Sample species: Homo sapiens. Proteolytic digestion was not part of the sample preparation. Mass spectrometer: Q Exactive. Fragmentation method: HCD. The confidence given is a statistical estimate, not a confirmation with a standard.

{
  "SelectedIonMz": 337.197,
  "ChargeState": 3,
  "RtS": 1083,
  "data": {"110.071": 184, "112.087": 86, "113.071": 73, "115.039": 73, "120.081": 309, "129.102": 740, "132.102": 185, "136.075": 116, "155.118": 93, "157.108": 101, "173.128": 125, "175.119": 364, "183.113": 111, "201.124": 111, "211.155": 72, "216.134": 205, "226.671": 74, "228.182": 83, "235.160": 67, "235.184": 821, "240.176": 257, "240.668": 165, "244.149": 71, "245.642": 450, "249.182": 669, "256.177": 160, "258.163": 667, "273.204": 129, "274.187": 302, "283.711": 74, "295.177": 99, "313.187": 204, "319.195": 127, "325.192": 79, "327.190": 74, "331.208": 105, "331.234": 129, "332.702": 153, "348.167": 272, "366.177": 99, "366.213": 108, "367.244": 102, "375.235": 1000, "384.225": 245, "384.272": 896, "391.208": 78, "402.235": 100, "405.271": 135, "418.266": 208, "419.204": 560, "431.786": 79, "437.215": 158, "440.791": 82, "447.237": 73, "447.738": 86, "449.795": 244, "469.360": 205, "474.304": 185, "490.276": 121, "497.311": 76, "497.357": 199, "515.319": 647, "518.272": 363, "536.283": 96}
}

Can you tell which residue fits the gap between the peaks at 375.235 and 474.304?
Taking the difference yields 99.069, in agreement with valine (V), residue mass 99.068.

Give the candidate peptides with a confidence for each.
EVHAVVTVR, probability 99%

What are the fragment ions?
375.235 (y3) | 419.204 (b4-18) | 175.119 (y1) | 518.272 (b5-18) | 274.187 (y2) | 348.167 (b3-18) | 474.304 (y4) | 110.071 (Imm-H) | 437.215 (b4) | 201.124 (a2) | 157.108 (y1-18) | 366.177 (b3) | 536.283 (b5) | 112.087 (Imm-R-17)
Further peaks fit a co-eluting peptide: RVKLPSKAL [z=3] - 132.102 (y1) | 256.177 (b2) | 331.234 (y3) | 384.272 (b3) | 418.266 (y4) | 497.357 (b4) | 515.319 (y5)